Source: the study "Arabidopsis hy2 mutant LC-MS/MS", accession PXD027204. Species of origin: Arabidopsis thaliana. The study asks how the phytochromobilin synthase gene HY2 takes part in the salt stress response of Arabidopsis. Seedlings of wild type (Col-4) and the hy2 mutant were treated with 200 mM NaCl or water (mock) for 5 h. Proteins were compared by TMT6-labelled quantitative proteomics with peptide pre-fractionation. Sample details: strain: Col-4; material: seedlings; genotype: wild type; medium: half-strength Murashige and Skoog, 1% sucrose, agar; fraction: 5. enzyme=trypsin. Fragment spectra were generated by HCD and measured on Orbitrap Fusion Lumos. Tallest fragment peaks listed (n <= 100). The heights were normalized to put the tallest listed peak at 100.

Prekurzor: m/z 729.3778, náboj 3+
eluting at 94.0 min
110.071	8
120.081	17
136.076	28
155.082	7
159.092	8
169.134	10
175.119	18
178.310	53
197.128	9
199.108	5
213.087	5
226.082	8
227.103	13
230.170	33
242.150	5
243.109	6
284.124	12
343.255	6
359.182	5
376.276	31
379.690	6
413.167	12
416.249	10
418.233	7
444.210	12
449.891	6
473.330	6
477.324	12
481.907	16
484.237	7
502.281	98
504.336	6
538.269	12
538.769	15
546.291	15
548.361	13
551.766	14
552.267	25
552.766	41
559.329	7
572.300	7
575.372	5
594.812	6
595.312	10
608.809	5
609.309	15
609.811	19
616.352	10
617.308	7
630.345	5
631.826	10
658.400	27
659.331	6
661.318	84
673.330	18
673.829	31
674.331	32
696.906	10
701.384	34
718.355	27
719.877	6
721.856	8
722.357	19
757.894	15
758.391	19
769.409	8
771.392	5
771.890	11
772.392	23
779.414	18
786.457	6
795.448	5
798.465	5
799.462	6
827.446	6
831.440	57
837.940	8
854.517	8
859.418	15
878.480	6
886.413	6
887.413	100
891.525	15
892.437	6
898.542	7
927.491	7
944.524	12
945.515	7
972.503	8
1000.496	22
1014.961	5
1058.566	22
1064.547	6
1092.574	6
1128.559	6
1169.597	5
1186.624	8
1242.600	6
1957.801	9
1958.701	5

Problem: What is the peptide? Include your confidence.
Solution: (+229.16)-GMQDPEIQNILTDPVMR
Conf.: 99%
Competing matches: none

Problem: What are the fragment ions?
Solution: y1 = 175.12, y4 = 502.28, y5 = 617.31, y6 = 718.36, y7 = 831.44, y8 = 944.52, y9 = 1058.57, y10 = 1186.62, b2 = 418.23, b3 = 546.29, b4 = 661.32, b6 = 887.41, b7 = 1000.50, b8 = 1128.56, b9 = 1242.60, y8-NH3 = 927.49, y10-NH3 = 1169.60, a6 = 859.42, a7 = 972.50, intact tag = 230.17

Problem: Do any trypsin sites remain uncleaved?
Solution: Zero.